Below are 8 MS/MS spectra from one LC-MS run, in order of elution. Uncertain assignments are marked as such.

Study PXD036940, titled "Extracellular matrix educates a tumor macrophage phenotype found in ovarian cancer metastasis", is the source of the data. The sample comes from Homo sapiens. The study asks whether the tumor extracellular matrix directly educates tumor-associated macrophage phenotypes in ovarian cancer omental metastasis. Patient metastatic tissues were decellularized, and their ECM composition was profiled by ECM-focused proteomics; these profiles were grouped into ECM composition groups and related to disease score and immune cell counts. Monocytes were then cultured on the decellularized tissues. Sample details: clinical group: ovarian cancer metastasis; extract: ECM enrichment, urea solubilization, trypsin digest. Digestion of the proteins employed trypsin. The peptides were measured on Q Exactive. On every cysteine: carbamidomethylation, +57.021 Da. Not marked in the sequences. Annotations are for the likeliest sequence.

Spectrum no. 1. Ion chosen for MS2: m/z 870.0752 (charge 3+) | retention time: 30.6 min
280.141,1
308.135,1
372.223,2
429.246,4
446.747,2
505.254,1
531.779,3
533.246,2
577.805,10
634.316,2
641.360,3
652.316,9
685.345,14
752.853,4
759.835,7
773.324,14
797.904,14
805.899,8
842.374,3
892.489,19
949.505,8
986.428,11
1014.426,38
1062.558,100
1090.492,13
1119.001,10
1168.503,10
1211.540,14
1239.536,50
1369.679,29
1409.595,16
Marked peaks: 1062.56 (y12), 1239.54 (b14), 1014.43 (b11), 1369.68 (y15), 892.49 (y10), 1409.60 (b16), 1211.54 (a14), 685.35 (y15^2), 797.90 (y18^2), 773.32 (b8), 1090.49 (b24^2), 986.43 (a11), 1119.00 (b25^2), 1168.50 (b13), 949.51 (y11), 429.25 (y5), 641.36 (y7), 531.78 (y12^2), 446.75 (y10^2), 372.22 (y4), 533.25 (int PGAP[+15.9949]GH), 308.14 (int P[+15.9949]GH)
Sequences that fit: {"GDRGENGSP[+15.9949]GAPGAP[+15.9949]GHP[+15.9949]GPPGP[+15.9949]VGPAGK": "outside chance", "GDRGENGSP[+15.9949]GAPGAP[+15.9949]GHP[+15.9949]GPP[+15.9949]GPVGPAGK": "outside chance"}

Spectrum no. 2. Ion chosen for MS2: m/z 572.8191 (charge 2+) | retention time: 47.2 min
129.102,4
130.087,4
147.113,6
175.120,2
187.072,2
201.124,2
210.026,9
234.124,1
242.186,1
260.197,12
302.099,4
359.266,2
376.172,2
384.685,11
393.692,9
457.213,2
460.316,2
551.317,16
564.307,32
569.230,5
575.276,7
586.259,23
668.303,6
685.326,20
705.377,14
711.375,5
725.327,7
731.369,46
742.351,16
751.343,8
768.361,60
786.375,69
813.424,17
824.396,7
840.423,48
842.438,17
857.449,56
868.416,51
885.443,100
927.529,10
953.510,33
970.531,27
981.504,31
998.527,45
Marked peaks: 885.44 (b7), 786.38 (b6), 768.36 (b6-H2O), 857.45 (a7), 868.42 (b7-NH3), 998.53 (b8), 564.31 (precursor-NH3^2), 981.50 (b8-NH3), 970.53 (a8), 586.26 (b4), 685.33 (b5), 260.20 (y2), 384.69 (b6-H2O^2), 393.69 (b6^2), 147.11 (y1), 668.30 (b5-NH3), 569.23 (b4-NH3), 129.10 (y1-H2O), 130.09 (y1-NH3), 460.32 (y4), 201.12 (int VT), 359.27 (y3), 457.21 (b3), 242.19 (y2-H2O)
Sequences that fit: {"[+43.0058]-REQEVTVLK": "favoured"}

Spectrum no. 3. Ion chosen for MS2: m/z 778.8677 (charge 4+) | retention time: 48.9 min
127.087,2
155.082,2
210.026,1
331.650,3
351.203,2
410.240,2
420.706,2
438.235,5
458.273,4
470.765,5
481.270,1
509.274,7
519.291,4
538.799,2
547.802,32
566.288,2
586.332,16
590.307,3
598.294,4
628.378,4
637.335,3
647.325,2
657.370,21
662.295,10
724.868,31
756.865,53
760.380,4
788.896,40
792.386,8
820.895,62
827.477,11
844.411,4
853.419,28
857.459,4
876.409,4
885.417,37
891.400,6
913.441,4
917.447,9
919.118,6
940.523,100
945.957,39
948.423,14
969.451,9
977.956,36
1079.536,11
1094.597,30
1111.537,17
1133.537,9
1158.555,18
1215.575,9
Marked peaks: 820.90 (y17^2), 756.87 (y15^2), 788.90 (y17-CH4SO^2), 945.96 (y20-CH4SO^2), 885.42 (y18^2), 977.96 (y20^2), 724.87 (y15-CH4SO^2), 853.42 (y18-CH4SO^2), 1158.56 (b12), 1111.54 (y23^2), 948.42 (b10), 1079.54 (y23-CH4SO^2), 662.30 (y6), 969.45 (y20-NH3^2), 1215.58 (b13), 792.39 (y16^2), 891.40 (b9), 438.24 (int PGLP[+15.9949]G), 876.41 (y18-H2O^2), 598.29 (y6-CH4SO), 760.38 (y16-CH4SO^2), 590.31 (int PIGHQG), 331.65 (y6^2)
Sequences that fit: {"GDEGPIGHQGPIGQEGAP[+15.9949]GRP[+15.9949]GSPGLP[+15.9949]GM[+15.9949]P[+15.9949]GR": "outside chance", "GDEGPIGHQGPIGQEGAP[+15.9949]GRPGSP[+15.9949]GLP[+15.9949]GM[+15.9949]P[+15.9949]GR": "outside chance", "GDEGPIGHQGPIGQEGAPGRP[+15.9949]GSP[+15.9949]GLP[+15.9949]GM[+15.9949]P[+15.9949]GR": "outside chance"}

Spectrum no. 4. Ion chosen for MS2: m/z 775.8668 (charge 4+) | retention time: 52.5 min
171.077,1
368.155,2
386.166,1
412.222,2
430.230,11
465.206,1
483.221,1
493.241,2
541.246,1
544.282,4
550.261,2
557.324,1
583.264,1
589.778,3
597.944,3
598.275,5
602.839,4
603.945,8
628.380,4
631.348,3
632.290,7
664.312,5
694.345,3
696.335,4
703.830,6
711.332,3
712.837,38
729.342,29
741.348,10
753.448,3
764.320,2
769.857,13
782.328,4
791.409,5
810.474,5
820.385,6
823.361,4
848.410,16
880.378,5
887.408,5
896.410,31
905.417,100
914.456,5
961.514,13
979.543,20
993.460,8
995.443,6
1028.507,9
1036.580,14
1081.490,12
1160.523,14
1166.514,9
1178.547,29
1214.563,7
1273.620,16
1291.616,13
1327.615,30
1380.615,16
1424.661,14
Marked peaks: 905.42 (y19^2), 712.84 (y14^2), 896.41 (y19-H2O^2), 1327.62 (y13), 729.34 (y7), 1178.55 (b13), 1273.62 (b14-H2O), 1424.66 (y14), 1160.52 (b13-H2O), 1291.62 (b14), 769.86 (y16^2), 430.23 (y4), 741.35 (y15^2), 1028.51 (y10), 993.46 (b11), 603.95 (y19^3), 1214.56 (y12), 703.83 (y14-H2O^2), 820.39 (y17^2), 598.28 (y6-H2O), 880.38 (b10), 664.31 (y13^2), 914.46 (y9), 823.36 (b9), 711.33 (y7-H2O), 412.22 (y4-H2O), 493.24 (int PP[+15.9949]GPQ), 550.26 (int PP[+15.9949]GPQG), 483.22 (int P[+15.9949]GTGGP), 386.17 (int P[+15.9949]GTGG), 171.08 (int P[+15.9949]G)
Sequences that fit: {"GDTGPP[+15.9949]GPQGLQGLP[+15.9949]GTGGPP[+15.9949]GENGKP[+15.9949]GEP[+15.9949]GP[+15.9949]K": "outside chance"}

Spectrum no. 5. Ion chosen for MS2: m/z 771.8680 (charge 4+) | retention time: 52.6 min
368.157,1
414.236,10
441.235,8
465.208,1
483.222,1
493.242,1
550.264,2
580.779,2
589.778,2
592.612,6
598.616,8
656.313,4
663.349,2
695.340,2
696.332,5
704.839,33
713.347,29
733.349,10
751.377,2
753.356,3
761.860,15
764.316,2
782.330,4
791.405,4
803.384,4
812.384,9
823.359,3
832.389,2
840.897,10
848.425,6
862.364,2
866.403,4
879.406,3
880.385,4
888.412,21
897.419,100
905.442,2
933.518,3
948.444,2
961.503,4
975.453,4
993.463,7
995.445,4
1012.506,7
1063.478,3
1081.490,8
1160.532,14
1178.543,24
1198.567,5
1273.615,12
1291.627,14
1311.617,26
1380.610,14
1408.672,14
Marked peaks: 897.42 (y19^2), 704.84 (y14^2), 713.35 (y7), 1311.62 (y13), 1178.54 (b13), 888.41 (y19-H2O^2), 761.86 (y16^2), 1408.67 (y14), 1160.53 (b13-H2O), 1291.63 (b14), 1273.62 (b14-H2O), 840.90 (y18^2), 733.35 (y15^2), 414.24 (y4), 812.38 (y17^2), 598.62 (y19^3), 1012.51 (y10), 993.46 (b11), 1198.57 (y12), 656.31 (y13^2), 803.38 (y17-H2O^2), 880.39 (b10), 975.45 (b11-H2O), 823.36 (b9), 695.34 (y7-H2O), 862.36 (b10-H2O), 832.39 (y18-NH3^2), 550.26 (int PP[+15.9949]GPQG), 493.24 (int PP[+15.9949]GPQ), 483.22 (int P[+15.9949]GTGGP)
Sequences that fit: {"GDTGPP[+15.9949]GPQGLQGLP[+15.9949]GTGGPP[+15.9949]GENGKP[+15.9949]GEP[+15.9949]GPK": "outside chance"}

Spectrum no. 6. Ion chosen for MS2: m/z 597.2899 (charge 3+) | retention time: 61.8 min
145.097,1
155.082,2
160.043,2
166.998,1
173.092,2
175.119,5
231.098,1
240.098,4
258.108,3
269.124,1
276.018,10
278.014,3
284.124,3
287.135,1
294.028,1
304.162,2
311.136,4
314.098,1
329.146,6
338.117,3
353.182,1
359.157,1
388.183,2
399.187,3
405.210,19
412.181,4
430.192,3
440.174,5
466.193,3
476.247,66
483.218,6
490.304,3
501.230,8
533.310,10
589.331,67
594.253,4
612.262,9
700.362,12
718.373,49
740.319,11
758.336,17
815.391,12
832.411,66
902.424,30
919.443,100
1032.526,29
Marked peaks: 919.44 (y8), 589.33 (y5), 832.41 (y7), 476.25 (y4), 718.37 (y6), 902.42 (y8-NH3), 1032.53 (y9), 405.21 (y3), 758.34 (b7), 700.36 (y6-H2O), 815.39 (y7-NH3), 740.32 (b7-H2O), 612.26 (b6-H2O), 501.23 (b5), 483.22 (b5-H2O), 329.15 (int Q[+0.9840]QA), 175.12 (y1), 412.18 (b4-H2O), 430.19 (b4), 258.11 (int Q[+0.9840]Q), 284.12 (b3-H2O), 304.16 (y2), 388.18 (y3-NH3), 173.09 (b2), 155.08 (b2-H2O), 359.16 (int TQ[+0.9840]Q), 231.10 (int TQ[+0.9840]), 145.10 (a2), 287.14 (y2-NH3)
Sequences that fit: {"ATQ[+0.9840]QAEQLSNELATER": "favoured", "ATQQ[+0.9840]AEQLSNELATER": "outside chance"}

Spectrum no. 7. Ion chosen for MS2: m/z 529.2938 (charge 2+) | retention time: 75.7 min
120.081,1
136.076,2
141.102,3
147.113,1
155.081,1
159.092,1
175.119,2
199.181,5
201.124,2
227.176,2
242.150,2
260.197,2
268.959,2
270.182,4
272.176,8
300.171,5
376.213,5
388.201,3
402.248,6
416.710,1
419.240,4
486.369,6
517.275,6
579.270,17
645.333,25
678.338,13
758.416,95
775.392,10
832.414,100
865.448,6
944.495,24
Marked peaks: 758.42 (y6), 645.33 (y5), 944.50 (y7), 272.18 (a2), 517.28 (y4), 402.25 (y3), 300.17 (b2), 175.12 (y1), 242.15 (int LQ), 159.09 (W immonium)
Sequences that fit: {"LWLQDNIR": "secure"}

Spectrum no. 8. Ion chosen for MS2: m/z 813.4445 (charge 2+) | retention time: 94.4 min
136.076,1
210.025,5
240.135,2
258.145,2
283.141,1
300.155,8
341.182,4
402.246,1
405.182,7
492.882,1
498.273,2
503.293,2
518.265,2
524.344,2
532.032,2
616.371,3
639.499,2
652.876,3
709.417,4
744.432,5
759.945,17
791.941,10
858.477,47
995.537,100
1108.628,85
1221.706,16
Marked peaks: 995.54 (y9), 1108.63 (y10), 858.48 (y8), 1221.71 (y11), 405.18 (b3), 744.43 (y7), 341.18 (b3-CH4SO), 616.37 (y6), 518.27 (b4), 498.27 (y9^2), 240.14 (b2-H2O), 258.15 (b2), 503.29 (y5), 402.25 (y4)
Sequences that fit: {"[+43.0058]-TLM[+15.9949]ILHNQITGIGR": "probable"}